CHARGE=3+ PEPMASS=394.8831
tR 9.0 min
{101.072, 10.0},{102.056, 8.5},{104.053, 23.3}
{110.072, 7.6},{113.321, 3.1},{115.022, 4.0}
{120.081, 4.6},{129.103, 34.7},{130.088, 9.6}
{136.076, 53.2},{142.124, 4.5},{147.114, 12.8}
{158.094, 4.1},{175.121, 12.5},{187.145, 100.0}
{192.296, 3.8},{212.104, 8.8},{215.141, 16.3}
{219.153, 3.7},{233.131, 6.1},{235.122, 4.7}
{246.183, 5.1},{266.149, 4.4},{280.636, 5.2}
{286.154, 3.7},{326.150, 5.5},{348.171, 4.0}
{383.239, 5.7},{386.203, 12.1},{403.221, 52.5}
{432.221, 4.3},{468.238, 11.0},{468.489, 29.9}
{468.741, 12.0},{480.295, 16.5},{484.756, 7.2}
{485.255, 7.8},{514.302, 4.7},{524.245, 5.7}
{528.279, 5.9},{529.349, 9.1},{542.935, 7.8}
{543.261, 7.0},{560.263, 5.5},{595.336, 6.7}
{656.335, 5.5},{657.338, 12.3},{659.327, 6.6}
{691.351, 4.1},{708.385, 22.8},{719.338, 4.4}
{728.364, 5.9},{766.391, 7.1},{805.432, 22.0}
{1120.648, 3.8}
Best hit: TIYPNNPHVK (secure)
Modified residues: none | Elemental formula: C54H83N15O15 | Theoretical neutral mass: 1181.6193 Da | Mass error: +6.9 ppm | Explained intensity: 61% | Bonds covered: 7 of 9 | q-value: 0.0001 | Protein match: Sulfite reductase (NADPH) (DEACI_4027, A0A8S0WRB9) | Position in protein: 134-143 | Organism: Acididesulfobacillus acetoxydans | Neutral mass: 1181.627 Da
Matched peaks: 147.11 y1 | 246.18 y2 | 383.24 y3 | 480.30 y4 | 708.39 y6 | 805.43 y7 | 403.22 y7 2+ | 484.76 y8 2+ | 215.14 b2 | 129.10 y1-H2O | 130.09 y1-NH3 | 691.35 y6-NH3 | 187.15 a2 | 212.10 internal PN | 235.12 internal PH | 326.15 internal PNN | 560.26 internal PNNPH | 659.33 internal PNNPHV | 110.07 Imm-H | 136.08 Imm-Y | 485.26 y8 2+ isotope

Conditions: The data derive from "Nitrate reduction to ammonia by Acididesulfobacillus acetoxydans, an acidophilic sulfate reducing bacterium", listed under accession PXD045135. Sample from Acididesulfobacillus acetoxydans. Experimental condition: strain: DSM 29876; material: cells; medium: anoxic basal medium with glycerol and yeast extract; time: mid-exponential phase; treatment: sulfate as electron acceptor (20 mM sulfate). Cleavage enzyme: trypsin. How were the spectra acquired? On Orbitrap Exploris 480, using HCD.